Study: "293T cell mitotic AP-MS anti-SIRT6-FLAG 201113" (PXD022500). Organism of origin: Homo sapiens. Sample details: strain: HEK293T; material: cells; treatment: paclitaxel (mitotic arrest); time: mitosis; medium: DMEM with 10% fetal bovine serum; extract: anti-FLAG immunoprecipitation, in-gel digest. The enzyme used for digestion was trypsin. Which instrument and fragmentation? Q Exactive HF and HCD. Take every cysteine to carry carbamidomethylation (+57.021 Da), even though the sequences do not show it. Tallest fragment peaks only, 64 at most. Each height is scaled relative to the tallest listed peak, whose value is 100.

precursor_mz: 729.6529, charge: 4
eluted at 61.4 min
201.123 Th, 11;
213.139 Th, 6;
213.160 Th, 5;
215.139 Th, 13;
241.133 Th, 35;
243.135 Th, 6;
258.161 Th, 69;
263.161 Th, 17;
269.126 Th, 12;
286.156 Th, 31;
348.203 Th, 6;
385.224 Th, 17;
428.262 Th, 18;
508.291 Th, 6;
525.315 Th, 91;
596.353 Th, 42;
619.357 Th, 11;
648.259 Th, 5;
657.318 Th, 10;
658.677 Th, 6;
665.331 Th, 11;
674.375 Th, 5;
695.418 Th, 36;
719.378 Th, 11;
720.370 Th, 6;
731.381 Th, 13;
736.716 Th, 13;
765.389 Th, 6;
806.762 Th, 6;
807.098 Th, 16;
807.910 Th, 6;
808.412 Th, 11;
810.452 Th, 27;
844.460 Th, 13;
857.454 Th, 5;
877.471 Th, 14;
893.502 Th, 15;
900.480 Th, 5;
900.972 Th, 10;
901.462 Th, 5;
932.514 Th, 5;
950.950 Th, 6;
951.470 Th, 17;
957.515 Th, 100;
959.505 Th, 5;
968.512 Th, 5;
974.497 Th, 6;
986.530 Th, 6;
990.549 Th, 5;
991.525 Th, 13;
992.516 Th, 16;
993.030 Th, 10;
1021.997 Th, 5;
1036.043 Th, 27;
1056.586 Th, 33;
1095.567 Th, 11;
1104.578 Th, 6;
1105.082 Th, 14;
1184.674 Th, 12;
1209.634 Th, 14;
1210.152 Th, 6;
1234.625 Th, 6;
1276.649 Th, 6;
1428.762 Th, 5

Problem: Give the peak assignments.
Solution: 428.262 is y4 | 525.315 is y5 +P | 263.161 is y5^2 | 596.353 is y6 +A | 695.418 is y7 +V | 810.452 is y8 +D | 957.515 is y9 +F | 1056.586 is y10 +V | 1184.674 is y11 +K | 900.480 is y17^2 | 992.516 is y19^2 +AL | 1036.043 is y20^2 +S | 1104.578 is y21^2 +H | 736.716 is y21^3 | 1209.634 is y23^2 +PL | 806.762 is y23^3 | 844.460 is y24^3 +L | 877.471 is y25^3 +V | 286.156 is b2 +WV | 385.224 is b3 +V | 508.291 is y5-NH3 | 1095.567 is y21-H2O^2 | 857.454 is b16-H2O^2 | 258.161 is a2 | 201.123 is internal LS | 213.160 is internal VL | 348.203 is internal PLH | 619.357 is internal PLHSAL | 807.098 is y23^3 iso1 | 1105.082 is y21^2 iso1

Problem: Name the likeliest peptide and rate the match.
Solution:
#1 WVVLPLHSALSVADQDKVFDVAPPGVR (secure)

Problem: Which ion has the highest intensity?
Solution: m/z 957.515 is y9: the last 9 residues (FDVAPPGVR), charge 1+.